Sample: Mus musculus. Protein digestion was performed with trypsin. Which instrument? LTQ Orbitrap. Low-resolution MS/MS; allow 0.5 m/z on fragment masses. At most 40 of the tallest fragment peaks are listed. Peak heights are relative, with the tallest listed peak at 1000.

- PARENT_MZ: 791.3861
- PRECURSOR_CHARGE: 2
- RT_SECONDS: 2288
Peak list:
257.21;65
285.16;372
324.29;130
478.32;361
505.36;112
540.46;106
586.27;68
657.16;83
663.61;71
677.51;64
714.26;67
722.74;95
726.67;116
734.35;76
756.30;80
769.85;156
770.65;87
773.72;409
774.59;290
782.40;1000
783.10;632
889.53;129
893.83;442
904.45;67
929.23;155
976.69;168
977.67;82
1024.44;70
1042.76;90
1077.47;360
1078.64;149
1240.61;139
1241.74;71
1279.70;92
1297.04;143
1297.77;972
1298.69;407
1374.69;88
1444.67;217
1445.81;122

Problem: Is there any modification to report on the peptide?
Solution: Reportable modification: yes; a heavy SILAC label on K14.

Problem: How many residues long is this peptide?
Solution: Number of residues: 14.

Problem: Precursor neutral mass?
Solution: First m/z − 1.00728, then × 2: 1580.758 Da.

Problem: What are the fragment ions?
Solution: y5+ at 540.46, y7+ at 726.67, y8+ at 889.53, y9+ at 976.69, y10+ at 1077.47, y11+ at 1240.61, y12+ at 1297.77, y13+ at 1444.67, y13++ at 722.74, b2+ at 285.16, b4+ at 505.36, b9+ at 1042.76, y12-H2O+ at 1279.70, b3-H2O+ at 324.29, b9-H2O+ at 1024.44, a2+ at 257.21, prec-H2O++ at 782.40, y9+ isotope at 977.67, y10+ isotope at 1078.64, y11+ isotope at 1241.74, y12+ isotope at 1298.69, y13+ isotope at 1445.81

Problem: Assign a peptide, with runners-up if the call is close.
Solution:
1. HFGYTSYSVSNSVK(+6) (99%)

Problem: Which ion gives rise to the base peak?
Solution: The ion at m/z 782.40 is prec-H2O++, corresponding to the whole peptide after loss of water.

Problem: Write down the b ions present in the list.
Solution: b2, b4 and b9.

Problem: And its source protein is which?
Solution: Cathepsin B (Ctsb, P10605), residues 224 to 237.

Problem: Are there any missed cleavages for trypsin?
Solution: Missed sites: 0.